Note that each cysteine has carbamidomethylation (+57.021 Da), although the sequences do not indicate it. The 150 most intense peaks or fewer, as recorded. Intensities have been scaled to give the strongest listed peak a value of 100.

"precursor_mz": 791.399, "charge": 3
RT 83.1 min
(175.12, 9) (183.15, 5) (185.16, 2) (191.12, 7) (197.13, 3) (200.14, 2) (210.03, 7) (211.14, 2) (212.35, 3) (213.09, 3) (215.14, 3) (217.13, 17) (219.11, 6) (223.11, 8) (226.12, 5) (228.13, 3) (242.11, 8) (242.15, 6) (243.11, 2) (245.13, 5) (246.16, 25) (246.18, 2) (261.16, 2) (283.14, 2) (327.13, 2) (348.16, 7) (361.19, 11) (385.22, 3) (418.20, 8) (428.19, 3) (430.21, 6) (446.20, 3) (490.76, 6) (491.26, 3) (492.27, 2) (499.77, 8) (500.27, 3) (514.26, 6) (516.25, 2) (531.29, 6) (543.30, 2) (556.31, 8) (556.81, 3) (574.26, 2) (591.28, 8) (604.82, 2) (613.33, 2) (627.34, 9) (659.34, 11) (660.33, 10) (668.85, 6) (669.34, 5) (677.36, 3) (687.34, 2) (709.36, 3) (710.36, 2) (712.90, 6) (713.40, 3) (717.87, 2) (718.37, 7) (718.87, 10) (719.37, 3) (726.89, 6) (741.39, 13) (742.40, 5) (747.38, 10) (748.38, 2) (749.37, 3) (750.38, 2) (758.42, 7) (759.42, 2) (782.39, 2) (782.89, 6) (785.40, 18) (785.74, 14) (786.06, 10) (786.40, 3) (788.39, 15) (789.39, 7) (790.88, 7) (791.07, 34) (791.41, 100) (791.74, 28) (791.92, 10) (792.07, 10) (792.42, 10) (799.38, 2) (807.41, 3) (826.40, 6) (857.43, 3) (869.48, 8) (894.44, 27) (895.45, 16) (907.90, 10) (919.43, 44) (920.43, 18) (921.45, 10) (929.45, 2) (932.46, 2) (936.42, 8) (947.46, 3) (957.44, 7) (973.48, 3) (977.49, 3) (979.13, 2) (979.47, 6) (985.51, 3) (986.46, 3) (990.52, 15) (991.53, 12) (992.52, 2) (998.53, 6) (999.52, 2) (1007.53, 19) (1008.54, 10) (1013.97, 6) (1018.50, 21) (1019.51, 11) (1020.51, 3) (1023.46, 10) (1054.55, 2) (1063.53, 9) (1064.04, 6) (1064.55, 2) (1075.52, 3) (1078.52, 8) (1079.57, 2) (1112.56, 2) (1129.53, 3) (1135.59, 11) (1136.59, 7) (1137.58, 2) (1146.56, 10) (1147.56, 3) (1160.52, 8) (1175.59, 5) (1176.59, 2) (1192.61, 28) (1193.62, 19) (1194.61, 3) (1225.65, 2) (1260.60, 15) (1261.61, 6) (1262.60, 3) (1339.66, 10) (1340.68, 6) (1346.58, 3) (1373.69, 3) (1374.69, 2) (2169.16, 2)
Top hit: RIDEINKELNQVMEQLGDAR picked at isotope +1 (very likely, 90%)
Calculated mass: 2370.1962 Da
Intensity explained: 53%
Backbone bonds with an ion: 17 of 19
Measured neutral mass: 2371.175 Da (M+1 peak)
Stretches of unproven order: R1-D3
Peak identities:
* 175.12 = y1
* 246.16 = y2
* 361.19 = y3
* 418.20 = y4
* 531.29 = y5
* 659.34 = y6
* 788.39 = y7
* 919.43 = y8
* 1018.50 = y9
* 1146.56 = y10
* 1260.60 = y11
* 1373.69 = y12
* 687.34 = y12 2+
* 385.22 = b3
* 514.26 = b4
* 627.34 = b5
* 741.39 = b6
* 869.48 = b7
* 998.53 = b8
* 499.77 = b8 2+
* 556.31 = b9 2+
* 1225.65 = b10
* 613.33 = b10 2+
* 677.36 = b11 2+
* 726.89 = b12 2+
* 1063.53 = b18 2+
* 1129.53 = y10-NH3
* 807.41 = y14-NH3 2+
* 490.76 = b8-H2O 2+
* 604.82 = b10-NH3 2+
* 668.85 = b11-NH3 2+
* 718.37 = b12-NH3 2+
* 1054.55 = b18-H2O 2+
* 713.40 = a6
* 785.40 = p-NH3 3+
* 791.07 = p 3+
* 200.14 = internal IN-CO
* 228.13 = internal IN
* 242.15 = internal QL
* 243.11 = internal NQ
* 491.26 = b8-H2O 2+ M+1
* 500.27 = b8 2+ M+1
* 556.81 = b9 2+ M+1
* 718.87 = b12-NH3 2+ M+1
* 719.37 = b12-NH3 2+ M+2
* 742.40 = b6 M+1
* 785.74 = p-NH3 3+ M+1
* 789.39 = y7 M+1
* 791.41 = p 3+ M+1
* 791.74 = p 3+ M+2
* 792.07 = p 3+ M+3
* 920.43 = y8 M+1
* 999.52 = b8 M+1
* 1019.51 = y9 M+1
* 1020.51 = y9 M+2
* 1064.04 = b18 2+ M+1
* 1064.55 = b18 2+ M+2
* 1147.56 = y10 M+1
* 1261.61 = y11 M+1
* 1262.60 = y11 M+2
* 1374.69 = y12 M+1

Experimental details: This one is from Homo sapiens. Experimental condition: material: lung tissue; clinical group: lung adenocarcinoma tumor; method: nanoLC-MS/MS, Q Exactive Plus, data-dependent, label-free. Digestion: trypsin. Note that fragmentation was by HCD.